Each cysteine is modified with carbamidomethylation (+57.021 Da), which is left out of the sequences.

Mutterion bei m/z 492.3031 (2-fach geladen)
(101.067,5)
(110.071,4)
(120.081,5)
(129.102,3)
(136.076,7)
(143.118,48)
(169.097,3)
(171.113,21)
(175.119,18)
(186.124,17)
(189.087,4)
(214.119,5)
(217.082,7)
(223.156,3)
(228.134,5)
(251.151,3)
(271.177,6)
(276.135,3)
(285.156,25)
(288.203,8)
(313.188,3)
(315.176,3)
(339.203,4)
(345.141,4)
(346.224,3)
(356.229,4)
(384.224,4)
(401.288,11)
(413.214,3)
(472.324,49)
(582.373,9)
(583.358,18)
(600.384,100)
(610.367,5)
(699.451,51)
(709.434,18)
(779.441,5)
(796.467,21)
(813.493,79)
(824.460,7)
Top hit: GLNVQALLR
Confidence in the match: very strong, 99%
Alternative assignments: none found
Monoisotopic mass: 982.5924 Da
Error: -0.7 ppm
Intensity explained: 83%
Precursor neutral mass: 982.592 Da
Order taken from the database: G1-L2
Fragment ions: y5 = 600.38 | y7 = 813.49 | y6 = 699.45 | y4 = 472.32 | a2 = 143.12 | b3 = 285.16 | y7-NH3 = 796.47 | b2 = 171.11 | y1 = 175.12 | y5-NH3 = 583.36 | internal NV-CO = 186.12 | y3 = 401.29 | y2 = 288.20 | y2-NH3 = 271.18 | internal NV = 214.12 | internal LN = 228.13 | b4 = 384.22 | a4 = 356.23 | internal NVQA = 413.21 | internal QAL = 313.19

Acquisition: Sample details: organism: Cuerna striata; material: spermatostyles (pooled from several males); extract: SDS-PAGE gel slice, in-gel tryptic digest; fraction: gel slice 3. Peptides were produced with trypsin as the protease. Instrument = Orbitrap Fusion Lumos.